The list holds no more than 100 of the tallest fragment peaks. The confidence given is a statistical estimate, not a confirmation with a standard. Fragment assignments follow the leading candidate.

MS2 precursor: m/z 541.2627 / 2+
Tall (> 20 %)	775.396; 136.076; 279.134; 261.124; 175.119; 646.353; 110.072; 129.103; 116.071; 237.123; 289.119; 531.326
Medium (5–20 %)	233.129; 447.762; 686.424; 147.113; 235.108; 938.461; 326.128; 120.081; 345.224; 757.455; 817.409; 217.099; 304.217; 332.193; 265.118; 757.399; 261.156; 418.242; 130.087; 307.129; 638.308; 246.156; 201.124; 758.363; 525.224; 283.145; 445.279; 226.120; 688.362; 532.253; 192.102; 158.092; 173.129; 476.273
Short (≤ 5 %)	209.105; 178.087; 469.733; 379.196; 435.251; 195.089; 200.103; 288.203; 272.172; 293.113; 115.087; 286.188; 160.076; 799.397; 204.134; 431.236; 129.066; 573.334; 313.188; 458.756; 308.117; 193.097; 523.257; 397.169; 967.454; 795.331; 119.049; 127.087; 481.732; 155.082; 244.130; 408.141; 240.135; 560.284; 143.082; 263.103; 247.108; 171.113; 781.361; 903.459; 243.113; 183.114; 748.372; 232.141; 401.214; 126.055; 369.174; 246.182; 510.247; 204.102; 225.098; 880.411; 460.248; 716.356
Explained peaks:
116.071 a1
136.076 imm. Y
158.092 y1-NH3
175.119 y1
244.130 DK internal
265.118 YE-CO internal
279.134 a2
286.188 y2-NH3
289.119 b2-H2O
293.113 YE internal
307.129 b2
379.196 y6-H2O 2+
401.214 y3-NH3
408.141 YED internal
418.242 y3
469.733 y7 2+
531.326 y4
532.253 precursor-H2O 2+
646.353 y5
758.363 y6-NH3
775.396 y6
938.461 y7
Candidate: (ac)-TYEDIDKR, 90%
Modified residues: acetylation on the N-terminus; Explained intensity: 46%; Backbone bonds with an ion: 6 of 7; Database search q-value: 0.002; Protein: Small ribosomal subunit protein mS22 (MRPS22, P82650); Location: 249-256; Species: Homo sapiens; Neutral mass: 1080.511 Da

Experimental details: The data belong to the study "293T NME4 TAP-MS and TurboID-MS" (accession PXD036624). Origin (species): Homo sapiens. Proteins were cut into peptides with trypsin. Fragmentation was carried out by HCD, with Q Exactive HF as the instrument.